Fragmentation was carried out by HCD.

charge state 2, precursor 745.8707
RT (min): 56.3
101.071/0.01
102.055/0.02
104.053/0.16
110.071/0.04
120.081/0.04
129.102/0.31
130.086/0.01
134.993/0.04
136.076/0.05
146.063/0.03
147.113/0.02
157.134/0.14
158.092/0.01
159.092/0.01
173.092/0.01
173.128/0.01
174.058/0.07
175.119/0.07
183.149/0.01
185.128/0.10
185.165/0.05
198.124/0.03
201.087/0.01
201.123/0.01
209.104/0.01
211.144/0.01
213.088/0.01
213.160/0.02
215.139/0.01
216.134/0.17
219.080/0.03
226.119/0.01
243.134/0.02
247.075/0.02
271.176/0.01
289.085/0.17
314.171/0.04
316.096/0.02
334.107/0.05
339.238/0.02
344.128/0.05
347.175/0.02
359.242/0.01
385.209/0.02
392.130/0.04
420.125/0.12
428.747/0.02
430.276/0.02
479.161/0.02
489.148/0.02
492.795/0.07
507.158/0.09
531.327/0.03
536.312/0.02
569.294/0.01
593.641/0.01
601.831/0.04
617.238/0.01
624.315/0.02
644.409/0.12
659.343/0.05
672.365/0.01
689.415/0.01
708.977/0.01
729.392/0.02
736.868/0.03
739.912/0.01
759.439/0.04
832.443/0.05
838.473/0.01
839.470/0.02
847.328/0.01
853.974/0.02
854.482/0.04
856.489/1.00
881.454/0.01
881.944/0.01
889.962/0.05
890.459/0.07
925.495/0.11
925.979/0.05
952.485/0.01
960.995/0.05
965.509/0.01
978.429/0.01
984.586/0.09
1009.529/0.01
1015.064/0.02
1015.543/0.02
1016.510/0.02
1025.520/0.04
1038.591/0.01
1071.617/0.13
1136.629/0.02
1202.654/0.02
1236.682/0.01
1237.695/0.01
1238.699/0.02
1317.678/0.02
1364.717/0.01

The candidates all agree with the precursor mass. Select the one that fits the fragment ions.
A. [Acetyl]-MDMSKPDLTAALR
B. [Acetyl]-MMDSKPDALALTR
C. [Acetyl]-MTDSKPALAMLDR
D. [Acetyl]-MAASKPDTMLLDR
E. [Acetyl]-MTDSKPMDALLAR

Answer: A, [Acetyl]-MDMSKPDLTAALR. How many b and y ions does each candidate match? 21 for A, 15 for B, 4 for C, 4 for D and 5 for E.

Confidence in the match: 99%
Fragment assignments: 175.119 (y1) | 359.242 (y3) | 430.276 (y4) | 531.327 (y5) | 644.409 (y6) | 759.439 (y7) | 856.489 (y8) | 428.747 (y8^2) | 984.586 (y9) | 492.795 (y9^2) | 1071.617 (y10) | 536.312 (y10^2) | 1202.654 (y11) | 601.831 (y11^2) | 1317.678 (y12) | 659.343 (y12^2) | 174.058 (b1) | 289.085 (b2) | 420.125 (b3) | 507.158 (b4) | 847.328 (b7) | 158.092 (y1-NH3) | 271.176 (y2-NH3) | 838.473 (y8-H2O) | 839.470 (y8-NH3) | 489.148 (b4-H2O) | 617.238 (b5-H2O) | 146.063 (a1) | 392.130 (a3) | 479.161 (a4) | 736.868 (precursor-H2O^2) | 157.134 (int. AL-CO) | 173.092 (int. TA) | 185.128 (int. AL) | 198.124 (int. SK-H2O) | 213.088 (int. PD) | 215.139 (int. LT) | 216.134 (int. SK) | 219.080 (int. MS) | 247.075 (int. DM) | 316.096 (int. DMS-H2O) | 334.107 (int. DMS) | 347.175 (int. MSK) | 569.294 (int. PDLTAA) | 104.053 (immonium M)